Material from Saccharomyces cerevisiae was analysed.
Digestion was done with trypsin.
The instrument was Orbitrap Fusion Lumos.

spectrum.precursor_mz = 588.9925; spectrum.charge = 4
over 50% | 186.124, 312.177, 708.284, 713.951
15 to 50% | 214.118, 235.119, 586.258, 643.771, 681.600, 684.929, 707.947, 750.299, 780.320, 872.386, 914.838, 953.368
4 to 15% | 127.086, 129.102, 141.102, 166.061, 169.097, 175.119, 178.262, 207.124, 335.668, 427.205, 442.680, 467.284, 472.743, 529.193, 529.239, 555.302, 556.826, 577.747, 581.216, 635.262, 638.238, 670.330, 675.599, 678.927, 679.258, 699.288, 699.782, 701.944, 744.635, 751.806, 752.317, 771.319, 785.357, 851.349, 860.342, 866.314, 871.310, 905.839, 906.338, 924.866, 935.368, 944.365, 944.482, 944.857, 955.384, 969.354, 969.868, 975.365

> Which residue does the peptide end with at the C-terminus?
Residue: arginine (R).

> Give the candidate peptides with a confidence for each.
1. NVPHGC[Carbamidomethyl]EGSEDNGQSDDKDHR: 0.99

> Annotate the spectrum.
{"y1": 175.119, "y2": 312.177, "y3": 427.205, "y4": 555.302, "y5": 670.330, "y5 2+": 335.668, "y6": 785.357, "y7": 872.386, "y9 2+": 529.239, "y10 2+": 586.258, "y11 2+": 643.771, "y12 2+": 708.284, "y13 2+": 751.806, "y14 2+": 780.320, "y16 2+": 924.866, "y17 2+": 953.368, "y18 3+": 681.600, "y19 3+": 713.951, "b2": 214.118, "b8": 851.349, "y10-NH3 2+": 577.747, "y11-NH3 2+": 635.262, "y12-H2O 2+": 699.288, "y12-NH3 2+": 699.782, "y14-H2O 2+": 771.319, "y17-H2O 2+": 944.365, "y17-NH3 2+": 944.857, "a2": 186.124, "int. PH-CO": 207.124, "int. PH": 235.119, "int. PHGC[Carbamidomethyl]E": 581.216, "int. PHGC[Carbamidomethyl]EG": 638.238}